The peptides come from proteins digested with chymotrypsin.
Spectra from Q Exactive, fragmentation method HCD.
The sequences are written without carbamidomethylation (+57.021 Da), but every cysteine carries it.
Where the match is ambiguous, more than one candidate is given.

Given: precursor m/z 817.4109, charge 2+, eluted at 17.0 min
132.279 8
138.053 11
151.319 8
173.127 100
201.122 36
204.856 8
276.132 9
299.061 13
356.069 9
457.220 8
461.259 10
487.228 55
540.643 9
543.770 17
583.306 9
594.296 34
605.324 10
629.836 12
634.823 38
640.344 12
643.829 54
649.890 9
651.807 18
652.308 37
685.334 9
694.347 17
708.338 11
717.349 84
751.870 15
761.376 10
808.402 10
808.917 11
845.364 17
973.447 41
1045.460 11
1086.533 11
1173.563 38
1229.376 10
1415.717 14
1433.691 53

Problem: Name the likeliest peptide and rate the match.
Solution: TVPARDGTSCKLTDL
Assignment confidence: 99%

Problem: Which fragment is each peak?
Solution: a2 173.13 | b2 201.12 | y4 461.26 | b12-H2O^2+ 634.82 | b6 640.34 | b12^2+ 643.83 | b13^2+ 694.35 | y13-H2O^2+ 708.34 | y13^2+ 717.35 | b14^2+ 751.87 | p-H2O^2+ 808.40 | b10 1045.46 | b11 1173.56 | y13-H2O 1415.72 | y13 1433.69

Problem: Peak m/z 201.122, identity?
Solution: At m/z 201.122: b2, corresponding to the first 2 residues (TV), charge 1+.

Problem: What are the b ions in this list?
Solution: b2, b6, b10, b11, b12, b13 and b14.